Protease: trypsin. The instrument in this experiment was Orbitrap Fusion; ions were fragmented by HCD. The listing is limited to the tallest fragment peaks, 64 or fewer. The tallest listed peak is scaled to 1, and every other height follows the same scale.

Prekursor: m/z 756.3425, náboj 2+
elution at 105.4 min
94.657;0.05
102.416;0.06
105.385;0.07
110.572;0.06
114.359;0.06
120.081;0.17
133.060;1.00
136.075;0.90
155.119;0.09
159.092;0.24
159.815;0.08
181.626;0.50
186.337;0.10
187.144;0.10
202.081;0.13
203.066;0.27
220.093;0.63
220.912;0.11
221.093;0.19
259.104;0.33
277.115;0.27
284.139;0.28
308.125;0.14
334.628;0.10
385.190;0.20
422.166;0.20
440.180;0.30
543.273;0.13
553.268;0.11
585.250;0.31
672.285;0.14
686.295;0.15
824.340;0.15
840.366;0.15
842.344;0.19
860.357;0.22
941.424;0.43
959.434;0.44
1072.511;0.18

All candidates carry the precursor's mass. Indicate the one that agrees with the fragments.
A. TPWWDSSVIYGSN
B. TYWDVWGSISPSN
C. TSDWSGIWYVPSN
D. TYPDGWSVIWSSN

Selected: A, TPWWDSSVIYGSN.

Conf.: 99%
What each peak is: 133.060: y1, 136.075: imm(Y), 159.092: imm(W), 202.081: y2-H2O, 203.066: y2-NH3, 220.093: y2, 221.093: int(YG), 259.104: y3-H2O, 277.115: y3, 284.139: int(PW), 308.125: int(YGS), 385.190: b3, 422.166: y4-H2O, 440.180: y4, 553.268: y5, 585.250: int(PWWD), 686.295: b5, 842.344: b7-H2O, 860.357: b7, 941.424: y9, 959.434: b8, 1072.511: b9